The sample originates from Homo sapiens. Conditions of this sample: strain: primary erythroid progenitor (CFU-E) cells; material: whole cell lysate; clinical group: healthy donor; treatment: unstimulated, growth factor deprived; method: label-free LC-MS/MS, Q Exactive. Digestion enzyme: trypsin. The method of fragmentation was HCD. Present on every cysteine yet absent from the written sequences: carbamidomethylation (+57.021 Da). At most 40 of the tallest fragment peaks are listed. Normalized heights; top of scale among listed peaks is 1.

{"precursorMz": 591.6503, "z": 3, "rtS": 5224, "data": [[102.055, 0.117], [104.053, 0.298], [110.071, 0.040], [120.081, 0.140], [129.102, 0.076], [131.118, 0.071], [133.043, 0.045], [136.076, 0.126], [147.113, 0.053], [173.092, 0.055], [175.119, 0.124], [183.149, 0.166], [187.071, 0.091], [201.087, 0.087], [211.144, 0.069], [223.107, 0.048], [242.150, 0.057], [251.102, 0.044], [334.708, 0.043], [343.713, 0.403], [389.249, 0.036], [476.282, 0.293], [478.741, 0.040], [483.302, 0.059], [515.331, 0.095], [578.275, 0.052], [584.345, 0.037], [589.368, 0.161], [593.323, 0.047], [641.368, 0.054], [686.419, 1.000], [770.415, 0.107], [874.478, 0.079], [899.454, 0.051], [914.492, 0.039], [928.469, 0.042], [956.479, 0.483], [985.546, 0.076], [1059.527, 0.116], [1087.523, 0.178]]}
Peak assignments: y(1)+ (175.119), y(3)+ (389.249), y(4)+ (476.282), y(5)+ (589.368), y(6)+ (686.419), y(6)++ (343.713), y(8)+ (874.478), b(4)+ (483.302), b(5)+ (584.345), b(6)+ (641.368), b(7)+ (770.415), b(8)+ (899.454), b(9)+ (956.479), b(9)++ (478.741), b(10)+ (1087.523), y(6)-H2O++ (334.708), b(2)-NH3++ (120.081), a(10)+ (1059.527), int. PL-CO (183.149), int. GE (187.071), int. PL (211.144), Imm-E (102.055), Imm-M (104.053)
First choice: VRVQTGEEGMPLSTIR (99%)
PTMs: none
Elemental formula: C74H129N23O25S
Calculated monoisotopic mass: 1771.9251 Da
From protein: Cyclin-dependent kinase 6 (CDK6, Q00534)
Protein positions: 45-60
Taxon: Homo sapiens
Observed mass: 1771.929 Da
Residues the ladder does not order: V1-Q4, T14-I15